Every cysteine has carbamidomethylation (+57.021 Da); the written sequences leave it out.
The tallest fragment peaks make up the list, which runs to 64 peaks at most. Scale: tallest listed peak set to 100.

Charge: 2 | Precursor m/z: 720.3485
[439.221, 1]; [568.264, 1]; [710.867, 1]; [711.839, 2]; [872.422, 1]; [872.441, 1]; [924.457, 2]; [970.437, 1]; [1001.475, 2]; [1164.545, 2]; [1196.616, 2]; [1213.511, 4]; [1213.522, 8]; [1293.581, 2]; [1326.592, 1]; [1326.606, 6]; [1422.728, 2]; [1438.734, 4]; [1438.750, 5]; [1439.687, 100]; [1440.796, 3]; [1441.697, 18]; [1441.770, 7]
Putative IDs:
  ILNEMRDQ[Deamidated]YEK | high, 90%
Elemental formula: C61H98N16O22S; Precursor mass error: +4.3 ppm; Cleavages seen: 7 of 10
Assignments: 439.221 (y3), 568.264 (y4), 711.839 (prec-NH3++), 872.422 (b7), 970.437 (y7), 1001.475 (b8), 1164.545 (b9), 1213.511 (y9), 1293.581 (b10), 1326.606 (y10), 1439.687 (prec)

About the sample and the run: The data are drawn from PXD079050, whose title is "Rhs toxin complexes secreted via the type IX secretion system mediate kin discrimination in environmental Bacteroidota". The sample material stems from Chryseobacterium nematophagum. Sample conditions: material: culture supernatant (secreted proteins); time: overnight culture; extract: TCA precipitation. The peptides result from digestion with trypsin. Mass spectrometer: timsTOF HT.